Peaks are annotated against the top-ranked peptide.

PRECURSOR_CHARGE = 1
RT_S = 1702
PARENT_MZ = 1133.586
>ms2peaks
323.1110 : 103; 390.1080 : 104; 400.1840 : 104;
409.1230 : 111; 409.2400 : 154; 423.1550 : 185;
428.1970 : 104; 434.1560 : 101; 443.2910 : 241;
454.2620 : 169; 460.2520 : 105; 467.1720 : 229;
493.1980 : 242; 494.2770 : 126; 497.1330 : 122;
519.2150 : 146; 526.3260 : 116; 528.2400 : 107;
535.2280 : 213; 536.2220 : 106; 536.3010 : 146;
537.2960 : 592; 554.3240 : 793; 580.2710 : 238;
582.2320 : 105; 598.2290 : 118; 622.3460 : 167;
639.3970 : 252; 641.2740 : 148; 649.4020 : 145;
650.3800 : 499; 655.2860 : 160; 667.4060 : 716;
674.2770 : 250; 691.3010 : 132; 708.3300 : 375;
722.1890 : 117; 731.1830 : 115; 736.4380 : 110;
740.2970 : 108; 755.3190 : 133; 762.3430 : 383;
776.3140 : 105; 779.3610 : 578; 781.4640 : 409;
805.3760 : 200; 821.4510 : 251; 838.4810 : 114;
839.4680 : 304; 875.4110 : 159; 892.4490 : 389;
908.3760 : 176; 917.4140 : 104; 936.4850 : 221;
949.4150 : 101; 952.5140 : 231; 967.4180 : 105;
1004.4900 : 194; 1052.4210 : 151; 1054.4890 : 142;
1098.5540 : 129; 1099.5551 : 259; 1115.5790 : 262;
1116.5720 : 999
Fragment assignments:
580.2710	y5
708.3300	y6
779.3610	y7
892.4490	y8
554.3240	b5
667.4060	b6
781.4640	b7
838.4810	b8
952.5140	b9
691.3010	y6-17
762.3430	y7-17
875.4110	y8-17
536.3010	b5-18
537.2960	b5-17
649.4020	b6-18
650.3800	b6-17
821.4510	b8-17
526.3260	a5
1115.5790	p-18
1116.5720	p-17
Putative peptide: QIIAQINGNY
Certainty: almost certain
Runners-up: none
Formula: C50H80N14O16
Calculated monoisotopic mass: 1132.5877 Da
Backbone bonds with an ion: 8 of 9
Order not fixed by the main ion series: Q1-I2

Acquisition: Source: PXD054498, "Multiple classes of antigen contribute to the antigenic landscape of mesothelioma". Material from Homo sapiens was analysed. Experimental condition: material: pleural effusion cells; clinical group: epithelioid malignant pleural mesothelioma; extract: HLA class I peptides (W6/32 immunoprecipitation). These are peptides measured without any protease digest. Mass spectrometer used: Bruker Daltonics timsTOF series.